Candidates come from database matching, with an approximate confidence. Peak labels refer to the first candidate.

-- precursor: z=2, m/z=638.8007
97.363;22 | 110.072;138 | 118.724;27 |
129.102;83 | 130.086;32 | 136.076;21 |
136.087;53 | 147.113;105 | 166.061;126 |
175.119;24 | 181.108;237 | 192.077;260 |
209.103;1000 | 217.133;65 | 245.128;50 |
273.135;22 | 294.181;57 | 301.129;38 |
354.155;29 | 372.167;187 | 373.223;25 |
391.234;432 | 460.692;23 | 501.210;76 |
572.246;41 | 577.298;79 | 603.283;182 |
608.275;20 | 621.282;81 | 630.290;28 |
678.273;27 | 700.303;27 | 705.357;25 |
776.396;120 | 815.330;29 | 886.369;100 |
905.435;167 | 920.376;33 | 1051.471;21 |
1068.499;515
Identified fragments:
110.072,immonium H
129.102,y1-H2O+
130.086,y1-NH3+
136.076,immonium Y
147.113,y1+
181.108,a2+
209.103,b2+
217.133,internal PF-CO
245.128,internal PF
273.135,internal HY-CO
294.181,y2+
301.129,internal HY
354.155,b3-H2O+
372.167,b3+
373.223,y3-H2O+
391.234,y3+
501.210,b4+
572.246,b5+
577.298,y5+
603.283,y10++
630.290,precursor-NH3++
700.303,b6+
705.357,y6+
776.396,y7+
886.369,b8+
905.435,y8+
1051.471,y9-NH3+
1068.499,y9+
Candidates:
1) AHYEAQGEPFK [0.99]
Modifications: none
Elemental formula: C58H81N15O18
Theoretical neutral mass: 1275.5884 Da
Bond coverage: 9 of 10
From protein: Threonine--tRNA ligase (thrS, A1B0M2)
Position in protein: 149-159
Protein's organism: Paracoccus denitrificans
Measured neutral mass: 1275.587 Da

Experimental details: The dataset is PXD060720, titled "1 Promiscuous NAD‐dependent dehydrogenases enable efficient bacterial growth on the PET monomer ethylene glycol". Sample species: Paracoccus denitrificans SD1. Sample conditions: material: cells. The sample was digested using trypsin. Instrument: Orbitrap Exploris 480, HCD.